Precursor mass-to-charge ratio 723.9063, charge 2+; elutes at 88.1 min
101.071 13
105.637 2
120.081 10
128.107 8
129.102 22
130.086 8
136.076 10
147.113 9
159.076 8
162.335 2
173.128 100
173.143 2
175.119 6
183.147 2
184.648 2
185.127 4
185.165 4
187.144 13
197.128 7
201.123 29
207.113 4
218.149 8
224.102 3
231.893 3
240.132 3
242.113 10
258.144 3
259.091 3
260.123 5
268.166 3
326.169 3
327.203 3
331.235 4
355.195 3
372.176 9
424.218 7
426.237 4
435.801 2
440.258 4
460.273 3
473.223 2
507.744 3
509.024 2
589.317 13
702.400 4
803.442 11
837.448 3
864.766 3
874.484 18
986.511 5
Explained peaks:
  129.10 y1-H2O
  130.09 y1-NH3
  147.11 y1
  159.08 int. TG
  173.13 a2
  185.13 int. LA
  201.12 b2
  218.15 y2
  240.13 int. VTG-H2O
  242.11 int. TGT-H2O
  258.14 int. VTG
  259.09 int. EE
  260.12 int. TGT
  331.24 y3
  372.18 int. IEE
  460.27 y4
  473.22 int. TIEE
  589.32 y5
  702.40 y6
  803.44 y7
  874.48 y8
Suggested sequence: TVTGTLATIEEIAK
ID confidence: very strong
Calculated mass: 1445.7977 Da
Mass error: +0.2 ppm
Intensity explained: 67%
Precursor neutral mass: 1445.798 Da

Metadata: The origin of the sample is Priestia megaterium NBRC 15308 = ATCC 14581. Conditions of this sample: strain: NBRC 15308 (ATCC 14581). Digestion of the proteins employed trypsin. Tandem mass spectra were obtained on Q Exactive.